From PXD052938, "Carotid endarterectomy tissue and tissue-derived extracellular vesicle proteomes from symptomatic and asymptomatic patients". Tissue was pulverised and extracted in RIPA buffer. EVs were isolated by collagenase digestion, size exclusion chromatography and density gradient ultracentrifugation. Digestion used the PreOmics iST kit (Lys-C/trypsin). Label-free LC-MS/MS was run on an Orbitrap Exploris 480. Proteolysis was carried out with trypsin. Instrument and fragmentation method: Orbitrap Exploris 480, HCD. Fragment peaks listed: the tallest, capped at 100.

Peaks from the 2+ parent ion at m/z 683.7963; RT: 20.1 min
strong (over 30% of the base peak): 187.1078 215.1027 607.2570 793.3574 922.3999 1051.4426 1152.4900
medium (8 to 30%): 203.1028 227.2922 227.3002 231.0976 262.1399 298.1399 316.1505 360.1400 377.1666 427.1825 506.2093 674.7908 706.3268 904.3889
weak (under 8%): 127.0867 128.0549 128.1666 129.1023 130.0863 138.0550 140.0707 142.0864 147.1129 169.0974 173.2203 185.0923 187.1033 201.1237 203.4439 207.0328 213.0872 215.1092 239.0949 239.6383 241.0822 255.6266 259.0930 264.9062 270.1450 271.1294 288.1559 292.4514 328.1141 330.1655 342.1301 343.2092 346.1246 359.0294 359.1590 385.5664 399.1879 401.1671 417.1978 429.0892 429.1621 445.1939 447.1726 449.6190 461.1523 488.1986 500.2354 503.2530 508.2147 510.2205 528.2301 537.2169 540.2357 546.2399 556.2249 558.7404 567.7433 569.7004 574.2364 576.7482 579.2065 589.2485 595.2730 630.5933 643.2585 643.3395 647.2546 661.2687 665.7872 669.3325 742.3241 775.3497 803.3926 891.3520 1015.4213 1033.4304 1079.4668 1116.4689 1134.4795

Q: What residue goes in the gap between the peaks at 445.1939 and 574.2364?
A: The spacing of 129.0425 matches glutamate (E), whose residue mass is 129.0426.

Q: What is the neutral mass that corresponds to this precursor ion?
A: Applying (m/z − 1.00728) × 2 yields 1365.578 Da.

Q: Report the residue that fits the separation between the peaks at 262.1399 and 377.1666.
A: Observed 115.0267, residue mass 115.0269, matched to aspartate (D).

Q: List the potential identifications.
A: DVTEESVTEDDK
Confidence: very high

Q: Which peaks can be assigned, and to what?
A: y1-H2O at 129.1023, y1-NH3 at 130.0863, y1 at 147.1129, a2 at 187.1078, VT internal at 201.1237, TE-CO internal at 203.1028, TE-H2O internal at 213.0872, b2 at 215.1027, TE internal at 231.0976, EE-H2O internal at 241.0822, EE internal at 259.0930, y2 at 262.1399, a3 at 288.1559, b3-H2O at 298.1399, b3 at 316.1505, EES-H2O internal at 328.1141, VTE internal at 330.1655, EES internal at 346.1246, y3-H2O at 359.1590, y3-NH3 at 360.1400, y3 at 377.1666, a4 at 417.1978, b4-H2O at 427.1825, b4 at 445.1939, TEES internal at 447.1726, TEDD internal at 461.1523, y4-H2O at 488.1986, y4 at 506.2093, a5 at 546.2399, b5-H2O at 556.2249, y10-H2O^2 at 567.7433, b5 at 574.2364, y10^2 at 576.7482, y5-H2O at 589.2485, y5 at 607.2570, b6-H2O at 643.2585, b6 at 661.2687, precursor-H2O^2 at 674.7908, y6 at 706.3268, b7-H2O at 742.3241, y7-H2O at 775.3497, y7 at 793.3574, y8-H2O at 904.3889, y8 at 922.3999, y9-H2O at 1033.4304, y9 at 1051.4426, y10-H2O at 1134.4795, y10 at 1152.4900

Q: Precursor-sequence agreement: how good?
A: The m/z calculates to 683.7965, so the error is -0.2 ppm.

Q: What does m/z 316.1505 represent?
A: At m/z 316.1505 the ion is b3, which denotes the first 3 residues (DVT), charge 1+.

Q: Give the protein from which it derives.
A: Overexpressed in colon carcinoma 1 protein (OCC1, Q8TAD7), residues 23 to 34.